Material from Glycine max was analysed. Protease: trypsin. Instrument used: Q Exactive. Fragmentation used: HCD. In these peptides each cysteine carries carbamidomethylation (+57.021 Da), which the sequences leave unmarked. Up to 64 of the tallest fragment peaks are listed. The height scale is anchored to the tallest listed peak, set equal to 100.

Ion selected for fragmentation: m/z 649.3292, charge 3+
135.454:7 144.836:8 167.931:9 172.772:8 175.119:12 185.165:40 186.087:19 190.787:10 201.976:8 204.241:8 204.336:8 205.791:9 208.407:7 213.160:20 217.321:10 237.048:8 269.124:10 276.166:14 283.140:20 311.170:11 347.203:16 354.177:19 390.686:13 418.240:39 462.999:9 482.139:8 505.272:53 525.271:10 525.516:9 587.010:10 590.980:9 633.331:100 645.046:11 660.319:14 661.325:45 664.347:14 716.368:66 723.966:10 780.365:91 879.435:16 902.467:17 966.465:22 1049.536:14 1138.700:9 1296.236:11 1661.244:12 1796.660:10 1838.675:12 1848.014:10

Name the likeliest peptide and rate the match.
VLGQTQPGGAASVM[Oxidation]QSAATR
Assignment confidence: very high

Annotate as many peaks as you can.
175.119 = y1, 185.165 = a2, 186.087 = GQ internal, 213.160 = b2, 276.166 = y2, 283.140 = QPG internal, 347.203 = y3, 354.177 = PGGAA internal, 390.686 = y7++, 418.240 = y4, 505.272 = y5, 633.331 = y6, 660.319 = y14++, 716.368 = y7-CH4SO, 780.365 = y7, 879.435 = y8, 902.467 = y9-CH4SO, 966.465 = y9, 1049.536 = b12-H2O